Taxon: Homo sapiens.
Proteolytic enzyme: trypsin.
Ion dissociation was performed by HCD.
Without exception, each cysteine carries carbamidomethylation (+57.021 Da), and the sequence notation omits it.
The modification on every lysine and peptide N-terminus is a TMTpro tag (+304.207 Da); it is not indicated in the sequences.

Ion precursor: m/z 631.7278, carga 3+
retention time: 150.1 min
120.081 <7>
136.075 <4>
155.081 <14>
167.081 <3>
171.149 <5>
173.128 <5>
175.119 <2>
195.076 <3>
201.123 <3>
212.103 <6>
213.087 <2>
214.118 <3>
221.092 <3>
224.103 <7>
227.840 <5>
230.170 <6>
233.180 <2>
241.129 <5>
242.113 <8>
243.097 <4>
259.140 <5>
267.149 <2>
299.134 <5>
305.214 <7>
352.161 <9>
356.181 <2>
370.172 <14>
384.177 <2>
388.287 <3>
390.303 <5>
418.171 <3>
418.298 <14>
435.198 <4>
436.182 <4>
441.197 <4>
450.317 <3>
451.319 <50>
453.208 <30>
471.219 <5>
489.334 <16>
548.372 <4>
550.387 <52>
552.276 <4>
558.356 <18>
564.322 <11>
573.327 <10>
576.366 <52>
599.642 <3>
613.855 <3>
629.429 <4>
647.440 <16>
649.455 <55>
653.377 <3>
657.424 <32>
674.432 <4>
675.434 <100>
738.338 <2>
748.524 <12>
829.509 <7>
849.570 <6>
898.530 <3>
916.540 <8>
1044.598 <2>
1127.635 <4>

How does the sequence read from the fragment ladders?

The neutral mass of the precursor (m/z 631.7278, 3+) is 1892.162 Da.

Starting from water plus a proton (19.018), the y series reads from the C-terminus:
y1 451.319: +432.301 = K(+304.21)
y2 550.387: +99.068 = V
y3 649.455: +99.068 = V
y4 748.524: +99.069 = V
y5 849.570: +101.046 = T
Gap from the last y ion to MH+: 1043.60 = an open gap

The b series is read from the N-terminus and starts from a proton (1.007):
b1 418.298: +417.291 = L/I with the terminal +304.21
b2 489.334: +71.036 = A
b3 576.366: +87.032 = S
b4 675.434: +99.068 = V
b6 829.509: +154.075 = possibly G + P
b7 916.540: +87.031 = S
b8 1044.598: +128.058 = Q

Reading, N- to C-terminus: LASV{154.075}SQTVVVK (unresolved stretches are given as masses). L stands for leucine or isoleucine, which have the same mass.

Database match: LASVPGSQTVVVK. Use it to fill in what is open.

154.075 = PG (calculated 154.074)
Whole peptide: calculated 1892.159 Da, measured 1892.162.

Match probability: 99%
Peak assignments:
* 451.319 = y_1
* 550.387 = y_2
* 649.455 = y_3
* 748.524 = y_4
* 849.570 = y_5
* 418.298 = b_1
* 489.334 = b_2
* 576.366 = b_3
* 675.434 = b_4
* 829.509 = b_6
* 916.540 = b_7
* 1044.598 = b_8
* 558.356 = b_3-H2O
* 657.424 = b_4-H2O
* 898.530 = b_7-H2O
* 1127.635 = b_9-H2O
* 390.303 = a_1
* 548.372 = a_3
* 647.440 = a_4
* 155.081 = internal PG
* 173.128 = internal TV-CO
* 201.123 = internal TV
* 224.103 = internal PGS-H2O
* 242.113 = internal PGS
* 370.172 = internal PGSQ
* 471.219 = internal PGSQT
* 305.214 = tag ion